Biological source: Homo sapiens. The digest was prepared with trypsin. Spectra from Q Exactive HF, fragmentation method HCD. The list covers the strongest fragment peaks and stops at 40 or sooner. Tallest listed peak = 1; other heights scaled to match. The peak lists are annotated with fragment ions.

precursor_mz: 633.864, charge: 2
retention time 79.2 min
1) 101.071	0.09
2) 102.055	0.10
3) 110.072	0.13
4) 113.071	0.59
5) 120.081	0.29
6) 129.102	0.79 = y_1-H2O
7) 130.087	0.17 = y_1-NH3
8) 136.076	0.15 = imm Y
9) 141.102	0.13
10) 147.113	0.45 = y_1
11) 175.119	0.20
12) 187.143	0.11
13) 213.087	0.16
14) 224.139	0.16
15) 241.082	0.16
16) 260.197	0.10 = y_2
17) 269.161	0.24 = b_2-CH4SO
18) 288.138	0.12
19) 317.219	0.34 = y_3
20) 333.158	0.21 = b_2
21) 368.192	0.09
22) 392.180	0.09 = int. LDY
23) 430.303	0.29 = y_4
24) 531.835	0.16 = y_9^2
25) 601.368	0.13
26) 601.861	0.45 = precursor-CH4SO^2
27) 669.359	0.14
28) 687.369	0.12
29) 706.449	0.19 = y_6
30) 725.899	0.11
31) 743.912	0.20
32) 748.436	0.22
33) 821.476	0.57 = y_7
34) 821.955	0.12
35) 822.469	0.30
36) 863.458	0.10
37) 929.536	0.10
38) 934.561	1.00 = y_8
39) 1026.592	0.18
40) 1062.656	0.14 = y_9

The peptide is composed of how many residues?
Length: 10 residues.

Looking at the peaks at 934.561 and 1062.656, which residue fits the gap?
The two peaks differ by 128.095; this matches lysine (K), residue mass 128.095.

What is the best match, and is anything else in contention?
(cam)-M(ox)KLDYILGLK [0.90]

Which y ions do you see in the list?
y1, y2, y3, y4, y6, y7, y8 and y9.

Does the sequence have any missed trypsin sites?
Uncut after K2; total 1.

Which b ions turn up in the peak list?
b2.